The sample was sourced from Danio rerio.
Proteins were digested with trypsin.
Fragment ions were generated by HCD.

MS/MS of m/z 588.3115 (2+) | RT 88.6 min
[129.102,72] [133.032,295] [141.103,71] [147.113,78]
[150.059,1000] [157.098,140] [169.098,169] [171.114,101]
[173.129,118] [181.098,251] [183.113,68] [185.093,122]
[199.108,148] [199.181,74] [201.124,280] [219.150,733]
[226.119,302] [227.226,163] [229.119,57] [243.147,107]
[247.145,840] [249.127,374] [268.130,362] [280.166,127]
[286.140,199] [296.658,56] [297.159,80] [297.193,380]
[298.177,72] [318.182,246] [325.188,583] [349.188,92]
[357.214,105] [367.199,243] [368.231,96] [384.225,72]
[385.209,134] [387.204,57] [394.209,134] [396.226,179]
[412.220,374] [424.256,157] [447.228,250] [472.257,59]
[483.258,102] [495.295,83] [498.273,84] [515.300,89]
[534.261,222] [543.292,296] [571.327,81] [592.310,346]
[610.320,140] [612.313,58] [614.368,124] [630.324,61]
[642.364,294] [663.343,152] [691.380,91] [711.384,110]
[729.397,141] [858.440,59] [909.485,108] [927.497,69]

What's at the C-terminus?
Methionine, written M.

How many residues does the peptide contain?
It has 12 residues.

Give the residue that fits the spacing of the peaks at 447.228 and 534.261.
A difference of 87.033 is observed; it matches serine (S), residue mass 87.032.

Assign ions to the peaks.
150.059 = y1 +M, 249.127 = y2 +V, 447.228 = y4 +PT, 534.261 = y5 +S, 858.440 = y9, 247.145 = b2 +VF, 318.182 = b3 +A, 543.292 = b6 +PAG, 642.364 = b7 +V, 729.397 = b8 +S, 927.497 = b10 +PT, 711.384 = b8-H2O, 909.485 = b10-H2O, 219.150 = a2, 515.300 = a6, 614.368 = a7, 226.119 = internal PAG, 268.130 = internal SPT-H2O, 280.166 = internal PTV-H2O, 286.140 = internal SPT, 297.159 = internal APAG, 298.177 = internal PTV, 325.188 = internal PAGV, 385.209 = internal VSPT, 387.204 = internal FAPA, 412.220 = internal PAGVS

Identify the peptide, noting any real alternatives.
VFAPAGVSPTVM
Estimated probability: 99%

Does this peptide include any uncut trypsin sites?
Missed cleavages: none.

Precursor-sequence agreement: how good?
We calculate m/z 588.3101, so the error is +2.4 ppm.

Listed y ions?
y1, y2, y4, y5 and y9.

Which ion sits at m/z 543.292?
The ion b6 accounts for m/z 543.292: the first 6 residues (VFAPAG), charge 1+.